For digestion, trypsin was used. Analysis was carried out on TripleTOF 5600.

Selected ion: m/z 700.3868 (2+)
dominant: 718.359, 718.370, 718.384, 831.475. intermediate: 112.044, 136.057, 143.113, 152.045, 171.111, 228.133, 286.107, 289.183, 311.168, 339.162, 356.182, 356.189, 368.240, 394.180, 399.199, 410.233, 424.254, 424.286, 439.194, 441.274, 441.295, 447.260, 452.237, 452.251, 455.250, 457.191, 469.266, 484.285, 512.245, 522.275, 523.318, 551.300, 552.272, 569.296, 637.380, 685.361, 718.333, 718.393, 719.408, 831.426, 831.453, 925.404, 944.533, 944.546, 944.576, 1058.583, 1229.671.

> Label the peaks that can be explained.
289.183 y3 +AAK
447.260 y5 +TG
311.168 y7++ +SS
718.370 y8 +P
831.453 y9 +I
944.546 y10 +I
1058.583 y11 +N
1229.671 y13 +NG
171.111 b2 +AV
569.296 b6
439.194 b5-NH3
551.300 b6-H2O
552.272 b6-NH3
399.199 NGNI internal

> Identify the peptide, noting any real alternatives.
AVNGNIIPSSTGAAK
How sure: 99%

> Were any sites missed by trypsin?
The peptide contains none.

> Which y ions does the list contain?
y3, y5, y7, y8, y9, y10, y11 and y13.